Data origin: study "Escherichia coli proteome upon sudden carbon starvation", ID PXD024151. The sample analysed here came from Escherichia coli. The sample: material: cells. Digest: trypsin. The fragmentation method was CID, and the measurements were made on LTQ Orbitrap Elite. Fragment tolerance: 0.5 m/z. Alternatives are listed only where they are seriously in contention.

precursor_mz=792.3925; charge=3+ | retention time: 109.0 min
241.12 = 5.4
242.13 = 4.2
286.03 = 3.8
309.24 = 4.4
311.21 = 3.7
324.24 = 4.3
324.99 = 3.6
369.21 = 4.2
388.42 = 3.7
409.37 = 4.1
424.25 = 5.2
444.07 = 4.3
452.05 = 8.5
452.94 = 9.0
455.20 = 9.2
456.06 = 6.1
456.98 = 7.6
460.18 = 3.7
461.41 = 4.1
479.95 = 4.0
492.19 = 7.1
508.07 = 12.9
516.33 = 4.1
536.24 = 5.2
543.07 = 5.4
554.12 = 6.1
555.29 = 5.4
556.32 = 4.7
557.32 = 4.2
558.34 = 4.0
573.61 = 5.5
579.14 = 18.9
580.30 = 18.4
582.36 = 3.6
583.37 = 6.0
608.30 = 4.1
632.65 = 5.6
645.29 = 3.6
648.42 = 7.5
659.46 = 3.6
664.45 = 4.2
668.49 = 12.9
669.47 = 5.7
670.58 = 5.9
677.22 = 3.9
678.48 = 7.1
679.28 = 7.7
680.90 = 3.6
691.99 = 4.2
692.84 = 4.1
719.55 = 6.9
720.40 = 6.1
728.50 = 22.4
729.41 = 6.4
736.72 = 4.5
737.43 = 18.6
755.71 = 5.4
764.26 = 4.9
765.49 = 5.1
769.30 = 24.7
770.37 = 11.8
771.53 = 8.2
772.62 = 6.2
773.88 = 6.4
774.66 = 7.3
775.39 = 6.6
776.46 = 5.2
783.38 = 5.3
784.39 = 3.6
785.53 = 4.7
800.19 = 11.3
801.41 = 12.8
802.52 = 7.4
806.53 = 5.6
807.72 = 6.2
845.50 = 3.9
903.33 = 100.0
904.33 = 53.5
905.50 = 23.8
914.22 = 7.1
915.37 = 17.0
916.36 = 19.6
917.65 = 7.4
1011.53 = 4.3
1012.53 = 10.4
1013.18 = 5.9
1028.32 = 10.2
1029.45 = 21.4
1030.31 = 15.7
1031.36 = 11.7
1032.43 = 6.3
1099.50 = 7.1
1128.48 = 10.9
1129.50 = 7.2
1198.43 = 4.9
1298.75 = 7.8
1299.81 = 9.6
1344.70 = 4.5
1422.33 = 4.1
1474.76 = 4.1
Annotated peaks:
508.07	y3
579.14	y4
903.33	y7
452.05	y7²⁺
1031.36	y8
1012.53	b10
1099.50	b11
736.72	b14²⁺
444.07	b5-H2O
904.33	y7 isotope
1032.43	y8 isotope
Putative peptide: AGLGYVHNSLSNMQPQVAM[Oxidation]WR (highly likely)
Formula: C103H159N31O30S2
Calculated mass: 2374.1311 Da
Error: +10.4 ppm
Bond coverage: 6 of 20
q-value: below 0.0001
From protein: Outer membrane protein assembly factor BamA (bamA, P0A942)
Residues: 527-547
Taxon: Escherichia coli
Observed mass: 2374.156 Da